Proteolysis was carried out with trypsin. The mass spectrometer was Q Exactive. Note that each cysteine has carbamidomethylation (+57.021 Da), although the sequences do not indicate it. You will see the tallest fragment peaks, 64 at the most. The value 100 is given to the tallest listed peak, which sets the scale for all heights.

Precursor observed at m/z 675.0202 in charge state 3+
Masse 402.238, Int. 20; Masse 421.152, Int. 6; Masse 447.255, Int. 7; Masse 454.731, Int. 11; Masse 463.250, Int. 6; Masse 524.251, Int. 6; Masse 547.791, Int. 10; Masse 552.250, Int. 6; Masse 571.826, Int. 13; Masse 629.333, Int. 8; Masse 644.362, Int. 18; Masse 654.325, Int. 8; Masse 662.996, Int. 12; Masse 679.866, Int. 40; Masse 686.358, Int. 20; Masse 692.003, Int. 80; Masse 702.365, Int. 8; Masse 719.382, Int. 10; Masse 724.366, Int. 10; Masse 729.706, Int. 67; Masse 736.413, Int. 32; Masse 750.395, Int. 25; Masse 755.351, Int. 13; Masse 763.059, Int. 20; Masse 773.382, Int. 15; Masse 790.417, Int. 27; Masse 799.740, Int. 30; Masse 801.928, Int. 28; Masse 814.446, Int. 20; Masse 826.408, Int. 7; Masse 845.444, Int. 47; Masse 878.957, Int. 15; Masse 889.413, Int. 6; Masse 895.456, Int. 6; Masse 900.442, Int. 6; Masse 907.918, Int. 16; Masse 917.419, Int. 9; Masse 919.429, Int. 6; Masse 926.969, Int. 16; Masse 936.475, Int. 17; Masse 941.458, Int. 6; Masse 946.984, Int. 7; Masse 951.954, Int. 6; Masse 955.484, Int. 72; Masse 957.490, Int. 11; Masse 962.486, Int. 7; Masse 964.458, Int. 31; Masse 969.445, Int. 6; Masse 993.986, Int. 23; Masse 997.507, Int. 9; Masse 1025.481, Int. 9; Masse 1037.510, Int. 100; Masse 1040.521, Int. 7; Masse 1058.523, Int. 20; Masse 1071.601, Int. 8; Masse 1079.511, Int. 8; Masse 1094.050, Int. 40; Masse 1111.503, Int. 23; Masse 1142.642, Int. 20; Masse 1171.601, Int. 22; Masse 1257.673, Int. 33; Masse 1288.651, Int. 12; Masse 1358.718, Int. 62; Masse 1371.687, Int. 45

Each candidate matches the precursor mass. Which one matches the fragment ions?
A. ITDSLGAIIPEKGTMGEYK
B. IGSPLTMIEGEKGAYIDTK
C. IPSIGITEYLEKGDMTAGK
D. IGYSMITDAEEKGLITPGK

D: IGYSMITDAEEKGLITPGK.

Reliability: confident
Assigned peaks: 402.238 y4, 1071.601 y10, 1142.642 y11, 571.826 y11++, 1257.673 y12, 629.333 y12++, 1358.718 y13, 679.866 y13++, 736.413 y14++, 801.928 y15++, 845.444 y16++, 926.969 y17++, 955.484 y18++, 552.250 b5, 946.984 y18-NH3++